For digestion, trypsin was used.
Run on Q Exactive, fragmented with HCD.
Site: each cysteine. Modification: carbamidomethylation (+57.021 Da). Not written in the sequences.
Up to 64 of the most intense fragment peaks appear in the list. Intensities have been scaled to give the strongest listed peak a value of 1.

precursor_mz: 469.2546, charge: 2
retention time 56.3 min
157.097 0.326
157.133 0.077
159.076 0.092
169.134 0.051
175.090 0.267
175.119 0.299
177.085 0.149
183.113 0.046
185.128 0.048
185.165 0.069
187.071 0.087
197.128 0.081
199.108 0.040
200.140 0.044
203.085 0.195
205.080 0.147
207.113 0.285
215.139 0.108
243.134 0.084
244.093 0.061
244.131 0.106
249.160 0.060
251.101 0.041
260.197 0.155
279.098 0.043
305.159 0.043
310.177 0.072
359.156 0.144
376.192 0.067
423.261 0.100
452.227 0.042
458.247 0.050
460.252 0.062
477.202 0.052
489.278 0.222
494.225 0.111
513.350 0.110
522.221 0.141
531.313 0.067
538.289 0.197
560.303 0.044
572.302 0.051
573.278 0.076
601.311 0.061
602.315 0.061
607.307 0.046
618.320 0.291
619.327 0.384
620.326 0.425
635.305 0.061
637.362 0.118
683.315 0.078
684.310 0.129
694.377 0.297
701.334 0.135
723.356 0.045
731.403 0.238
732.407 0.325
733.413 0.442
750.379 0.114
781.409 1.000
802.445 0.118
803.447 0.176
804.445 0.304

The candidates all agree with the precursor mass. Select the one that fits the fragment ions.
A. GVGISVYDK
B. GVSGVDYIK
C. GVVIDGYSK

Select B (GVSGVDYIK). Matched b and y ions stand at 2 for A, 8 for B and 2 for C.

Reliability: 0.99
Annotation: y7 at 781.409; y5-NH3 at 620.326; b2 at 157.097; y6 at 694.377; y4 at 538.289; y2 at 260.197; internal SGVD at 359.156; y5 at 637.362; b3 at 244.131; y3 at 423.261; y5-H2O++ at 310.177; precursor-H2O++ at 460.252